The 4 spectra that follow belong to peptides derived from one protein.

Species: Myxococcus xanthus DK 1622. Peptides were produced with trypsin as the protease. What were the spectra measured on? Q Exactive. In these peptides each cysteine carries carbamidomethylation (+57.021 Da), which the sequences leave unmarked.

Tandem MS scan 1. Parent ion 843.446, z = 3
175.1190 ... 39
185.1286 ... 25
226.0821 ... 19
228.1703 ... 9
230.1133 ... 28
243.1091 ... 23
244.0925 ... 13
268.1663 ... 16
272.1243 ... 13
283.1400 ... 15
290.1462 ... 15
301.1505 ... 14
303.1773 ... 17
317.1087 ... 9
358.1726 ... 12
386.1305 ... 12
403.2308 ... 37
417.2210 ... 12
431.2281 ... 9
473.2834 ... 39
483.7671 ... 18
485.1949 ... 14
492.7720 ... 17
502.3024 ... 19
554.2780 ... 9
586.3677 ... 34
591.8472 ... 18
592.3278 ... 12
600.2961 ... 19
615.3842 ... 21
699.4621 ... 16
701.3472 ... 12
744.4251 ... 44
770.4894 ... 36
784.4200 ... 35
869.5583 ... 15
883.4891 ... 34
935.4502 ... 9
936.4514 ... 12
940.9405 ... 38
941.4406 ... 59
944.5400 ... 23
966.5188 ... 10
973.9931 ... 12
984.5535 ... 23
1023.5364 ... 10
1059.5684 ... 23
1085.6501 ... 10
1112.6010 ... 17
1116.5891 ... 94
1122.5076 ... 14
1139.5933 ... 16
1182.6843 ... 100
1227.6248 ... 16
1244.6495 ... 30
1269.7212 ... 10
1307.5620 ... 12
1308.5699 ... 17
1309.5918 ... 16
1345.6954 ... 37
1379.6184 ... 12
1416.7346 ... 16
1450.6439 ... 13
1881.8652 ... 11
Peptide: AIVKDGAEVTQATQGDTVELVLDR (confidence 99%)
Identified fragments: 175.1190 is y1, 185.1286 is b2, 228.1703 is internal-VK, 230.1133 is internal-TQ, 244.0925 is internal-DGA, 290.1462 is y2, 301.1505 is internal-KDG, 358.1726 is internal-ATQG, 403.2308 is y3, 483.7671 is b10-H2O++, 492.7720 is b10++, 502.3024 is y4, 615.3842 is y5, 744.4251 is y6, 784.4200 is b8, 883.4891 is b9, 944.5400 is y8, 966.5188 is b10-H2O, 1059.5684 is y9, 1112.6010 is b11, 1116.5891 is y10, 1227.6248 is y11-NH3, 1244.6495 is y11, 1345.6954 is y12, 1416.7346 is y13
Looks chimeric with: NQSTTIPGLYAAGEADYAFHGANR (3+, m/z 842.07): 243.1091 is b2, 417.2210 is y4, 554.2780 is y5, 701.3472 is y6, 935.4502 is y8

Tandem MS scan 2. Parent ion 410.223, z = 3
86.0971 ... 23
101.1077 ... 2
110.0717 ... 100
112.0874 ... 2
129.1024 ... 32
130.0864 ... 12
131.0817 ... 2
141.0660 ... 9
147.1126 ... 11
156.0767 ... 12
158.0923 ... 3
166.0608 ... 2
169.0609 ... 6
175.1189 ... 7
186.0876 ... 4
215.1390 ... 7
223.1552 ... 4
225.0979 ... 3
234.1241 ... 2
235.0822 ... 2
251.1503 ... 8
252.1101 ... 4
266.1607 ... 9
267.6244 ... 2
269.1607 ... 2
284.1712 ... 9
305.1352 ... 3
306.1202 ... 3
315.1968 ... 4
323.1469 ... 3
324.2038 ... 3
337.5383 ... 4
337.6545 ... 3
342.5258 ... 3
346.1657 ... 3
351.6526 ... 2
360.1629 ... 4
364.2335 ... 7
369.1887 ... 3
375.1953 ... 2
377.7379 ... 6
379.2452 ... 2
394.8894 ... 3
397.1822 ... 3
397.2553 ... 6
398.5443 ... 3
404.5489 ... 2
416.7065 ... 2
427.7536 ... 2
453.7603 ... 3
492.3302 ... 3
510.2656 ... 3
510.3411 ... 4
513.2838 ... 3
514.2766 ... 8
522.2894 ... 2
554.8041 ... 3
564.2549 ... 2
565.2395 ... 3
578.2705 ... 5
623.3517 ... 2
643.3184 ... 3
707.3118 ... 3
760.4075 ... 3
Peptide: ANHSATHLLHK (confidence 99%)
Identified fragments: 86.0971 is imm L/I, 101.1077 is imm K, 110.0717 is imm H, 129.1024 is y1-H2O, 130.0864 is y1-NH3, 147.1126 is y1, 158.0923 is a2, 169.0609 is b2-NH3, 186.0876 is b2, 223.1552 is internal-HL-CO, 225.0979 is internal-HS, 251.1503 is internal-HL, 252.1101 is internal-NH, 266.1607 is y2-H2O, 284.1712 is y2, 305.1352 is b3-H2O, 306.1202 is b3-NH3, 323.1469 is b3, 324.2038 is y5++, 351.6526 is b7-NH3++, 360.1629 is b7++, 364.2335 is internal-HLL, 379.2452 is y3-H2O, 397.1822 is internal-HSAT, 397.2553 is y3, 404.5489 is prec-NH3+++, 416.7065 is b8++, 453.7603 is y8++, 492.3302 is y4-H2O, 510.3411 is y4, 513.2838 is y9-H2O++, 522.2894 is y9++, 564.2549 is b6-H2O, 565.2395 is b6-NH3

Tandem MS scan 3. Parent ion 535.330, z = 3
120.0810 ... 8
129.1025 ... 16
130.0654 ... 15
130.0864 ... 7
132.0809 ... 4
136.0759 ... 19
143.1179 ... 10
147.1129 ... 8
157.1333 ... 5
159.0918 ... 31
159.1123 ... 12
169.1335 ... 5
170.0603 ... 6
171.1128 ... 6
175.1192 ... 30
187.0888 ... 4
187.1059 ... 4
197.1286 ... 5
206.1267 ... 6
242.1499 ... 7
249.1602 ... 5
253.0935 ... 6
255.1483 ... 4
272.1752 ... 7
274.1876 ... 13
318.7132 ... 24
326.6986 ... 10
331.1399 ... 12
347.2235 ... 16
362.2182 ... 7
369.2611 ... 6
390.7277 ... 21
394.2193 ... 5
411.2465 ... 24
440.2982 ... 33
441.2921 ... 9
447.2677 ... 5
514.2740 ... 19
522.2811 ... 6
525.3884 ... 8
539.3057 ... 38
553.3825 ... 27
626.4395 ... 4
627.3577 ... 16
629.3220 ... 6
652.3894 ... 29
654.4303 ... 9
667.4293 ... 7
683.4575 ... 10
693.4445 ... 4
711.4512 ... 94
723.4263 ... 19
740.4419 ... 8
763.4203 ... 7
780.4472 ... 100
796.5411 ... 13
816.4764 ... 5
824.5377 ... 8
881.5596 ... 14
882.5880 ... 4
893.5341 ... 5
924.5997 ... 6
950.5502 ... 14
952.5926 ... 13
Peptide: RIVALTGIGALQHVR (confidence 99%)
Identified fragments: 143.1179 is internal-VA-CO, 171.1128 is internal-VA, 175.1192 is y1, 206.1267 is y3++, 242.1499 is internal-LQ, 274.1876 is y2, 318.7132 is b6-H2O++, 326.6986 is y5++, 347.2235 is b7-H2O++, 362.2182 is y6++, 369.2611 is b3, 390.7277 is y7++, 394.2193 is y3-NH3, 411.2465 is y3, 440.2982 is b4, 447.2677 is y8++, 522.2811 is y4-NH3, 525.3884 is a5, 539.3057 is y4, 553.3825 is b5, 626.4395 is a6, 652.3894 is y5, 654.4303 is b6, 683.4575 is a7, 693.4445 is b7-H2O, 711.4512 is b7, 723.4263 is y6, 763.4203 is y7-NH3, 780.4472 is y7, 796.5411 is a8, 824.5377 is b8, 881.5596 is b9, 893.5341 is y8, 924.5997 is a10, 950.5502 is y9, 952.5926 is b10

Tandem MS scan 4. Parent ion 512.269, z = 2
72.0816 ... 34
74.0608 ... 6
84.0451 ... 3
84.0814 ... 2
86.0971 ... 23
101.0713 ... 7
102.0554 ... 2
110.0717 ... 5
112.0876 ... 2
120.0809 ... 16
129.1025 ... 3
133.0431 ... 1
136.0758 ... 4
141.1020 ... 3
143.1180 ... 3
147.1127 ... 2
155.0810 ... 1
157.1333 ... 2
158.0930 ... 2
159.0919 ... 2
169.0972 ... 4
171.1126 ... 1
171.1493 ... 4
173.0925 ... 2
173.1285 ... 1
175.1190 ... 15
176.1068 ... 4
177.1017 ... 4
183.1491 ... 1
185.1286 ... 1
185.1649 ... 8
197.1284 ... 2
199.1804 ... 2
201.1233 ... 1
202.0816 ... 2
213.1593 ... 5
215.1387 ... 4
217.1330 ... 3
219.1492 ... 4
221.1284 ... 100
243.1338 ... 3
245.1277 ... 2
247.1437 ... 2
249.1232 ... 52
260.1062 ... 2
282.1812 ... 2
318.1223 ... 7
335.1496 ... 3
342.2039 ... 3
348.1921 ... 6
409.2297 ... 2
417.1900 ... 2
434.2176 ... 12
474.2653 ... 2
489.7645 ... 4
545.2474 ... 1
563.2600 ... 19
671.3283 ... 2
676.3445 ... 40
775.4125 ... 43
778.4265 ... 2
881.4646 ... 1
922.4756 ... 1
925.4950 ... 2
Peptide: TFVLEVCR (confidence 99%)
Identified fragments: 72.0816 is imm V, 74.0608 is a1, 84.0451 is imm E-H2O, 86.0971 is imm L/I, 102.0554 is imm E, 112.0876 is imm R-NH3, 120.0809 is imm F, 133.0431 is imm C(cam), 158.0930 is y1-NH3, 175.1190 is y1, 185.1649 is internal-VL-CO, 213.1593 is internal-VL, 215.1387 is internal-LE-CO, 219.1492 is internal-FV-CO, 221.1284 is a2, 243.1338 is internal-LE, 247.1437 is internal-FV, 249.1232 is b2, 260.1062 is internal-VC, 318.1223 is y2-NH3, 335.1496 is y2, 342.2039 is internal-VLE, 348.1921 is b3, 417.1900 is y3-NH3, 434.2176 is y3, 545.2474 is y4-H2O, 563.2600 is y4, 676.3445 is y5, 775.4125 is y6, 922.4756 is y7

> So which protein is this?
Alanine--tRNA ligase (alaS, Q1D084).

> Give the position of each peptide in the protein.
TFVLEVCR (362-369), AIVKDGAEVTQATQGDTVELVLDR (489-512), ANHSATHLLHK (582-592), RIVALTGIGALQHVR (714-728).

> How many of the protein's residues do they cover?
58 of the 898 residues, or 6%.